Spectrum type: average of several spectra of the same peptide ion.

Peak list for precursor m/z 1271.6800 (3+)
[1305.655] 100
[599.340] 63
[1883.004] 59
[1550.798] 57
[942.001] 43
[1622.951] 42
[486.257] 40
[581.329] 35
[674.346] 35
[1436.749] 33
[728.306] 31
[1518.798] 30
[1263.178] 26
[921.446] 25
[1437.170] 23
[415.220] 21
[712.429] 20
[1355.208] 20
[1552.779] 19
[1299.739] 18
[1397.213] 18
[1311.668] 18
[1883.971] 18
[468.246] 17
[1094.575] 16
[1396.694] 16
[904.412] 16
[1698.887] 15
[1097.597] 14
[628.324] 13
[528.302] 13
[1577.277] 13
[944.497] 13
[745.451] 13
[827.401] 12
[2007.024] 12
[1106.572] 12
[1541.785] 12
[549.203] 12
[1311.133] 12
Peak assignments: 415.220 = b4, 528.302 = b5, 581.329 = b6-H2O, 599.340 = b6, 712.429 = b7, 1097.597 = y11, 1311.668 = y26++, 1396.694 = y28++, 1397.213 = y28++ iso1, 1552.779 = b31++, 2007.024 = y19
Candidate: ITEALAIPVIGIGAGN[Deamidated]VTDGQILVM[Oxidation]HDAFGITGGHIPK
Match probability: 0.60

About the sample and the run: Sample origin: Escherichia coli. The experiment used HCD for fragmentation.